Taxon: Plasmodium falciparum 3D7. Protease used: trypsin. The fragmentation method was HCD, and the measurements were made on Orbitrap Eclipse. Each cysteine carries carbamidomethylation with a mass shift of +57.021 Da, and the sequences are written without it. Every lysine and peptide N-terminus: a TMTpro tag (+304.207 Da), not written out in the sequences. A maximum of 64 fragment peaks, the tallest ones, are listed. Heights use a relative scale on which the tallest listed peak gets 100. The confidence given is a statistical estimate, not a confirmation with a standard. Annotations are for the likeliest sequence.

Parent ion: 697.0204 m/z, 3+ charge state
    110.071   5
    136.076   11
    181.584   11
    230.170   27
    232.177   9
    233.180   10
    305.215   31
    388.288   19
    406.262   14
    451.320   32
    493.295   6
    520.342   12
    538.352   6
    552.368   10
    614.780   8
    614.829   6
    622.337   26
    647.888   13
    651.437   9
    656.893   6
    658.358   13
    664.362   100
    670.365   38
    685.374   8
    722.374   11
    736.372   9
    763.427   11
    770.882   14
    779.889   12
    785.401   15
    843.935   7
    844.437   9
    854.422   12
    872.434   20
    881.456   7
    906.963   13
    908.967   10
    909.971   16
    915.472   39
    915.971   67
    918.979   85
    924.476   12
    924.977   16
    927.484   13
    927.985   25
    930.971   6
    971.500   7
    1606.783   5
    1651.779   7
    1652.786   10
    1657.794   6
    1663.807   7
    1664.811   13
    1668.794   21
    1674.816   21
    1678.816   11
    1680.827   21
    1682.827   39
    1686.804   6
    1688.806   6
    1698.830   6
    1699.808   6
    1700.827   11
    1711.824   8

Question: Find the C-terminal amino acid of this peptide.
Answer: That is lysine (K).

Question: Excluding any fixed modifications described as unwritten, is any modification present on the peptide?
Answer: Yes. Mods: phosphorylation on S11.

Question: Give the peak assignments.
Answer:
ion	m/z
y1 +K	451.320
b1 +T	406.262
b2 +S	493.295
b3 +E	622.337
b4 +Y	785.401
b5 +S	872.434
b6 +V	971.500
b8(2+) +TR	614.829
b10(2+) +NE	736.372
y2-98	520.342
y4-98	763.427
y9-98(2+)	685.374
b5-18	854.422
b11-98(2+)	770.882
a5	844.437
precursor-98(3+)	664.362
immonium Y	136.076
whole tag	305.215

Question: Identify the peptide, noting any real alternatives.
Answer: TSEYSVTRNES[Phospho]K (0.99)

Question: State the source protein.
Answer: Transcriptional coactivator ADA2 (PF3D7_1014600, Q8IJP9), residues 2463 to 2474.